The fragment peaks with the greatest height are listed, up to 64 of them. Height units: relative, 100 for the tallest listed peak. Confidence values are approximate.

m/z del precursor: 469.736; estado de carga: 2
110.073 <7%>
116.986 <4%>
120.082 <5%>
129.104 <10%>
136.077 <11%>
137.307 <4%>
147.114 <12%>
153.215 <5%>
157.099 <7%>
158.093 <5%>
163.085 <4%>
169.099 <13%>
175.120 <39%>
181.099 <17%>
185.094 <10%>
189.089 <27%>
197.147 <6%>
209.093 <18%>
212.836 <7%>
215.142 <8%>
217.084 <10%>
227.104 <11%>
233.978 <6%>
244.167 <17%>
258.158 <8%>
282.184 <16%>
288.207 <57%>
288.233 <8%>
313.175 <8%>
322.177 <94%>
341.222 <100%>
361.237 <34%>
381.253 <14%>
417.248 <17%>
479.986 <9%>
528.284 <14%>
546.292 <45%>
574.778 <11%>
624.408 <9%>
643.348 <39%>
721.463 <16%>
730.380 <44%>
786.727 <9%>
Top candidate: [Gln->pyro-Glu]-QPSPEEIR
Match confidence: confident, 99%
Formula: C40H63N11O15
Calculated monoisotopic mass: 937.4505 Da
Bonds covered: 6 of 7
Protein: Protein PRRC2C (PRRC2C, Q9Y520)
Residues: 498-505
Measured neutral mass: 937.457 Da
Order not fixed by the main ion series: Q1-P2
Peaks accounted for:
175.120 → y1
288.207 → y2
417.248 → y3
546.292 → y4
643.348 → y5
322.177 → y5^2+
730.380 → y6
209.093 → b2
158.093 → y1-NH3
528.284 → y4-H2O
313.175 → y5-H2O^2+
181.099 → a2
157.099 → int. PS-CO
185.094 → int. PS
227.104 → int. PE

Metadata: Sample species: Homo sapiens. The digestion used trypsin. Fragmentation was done with HCD.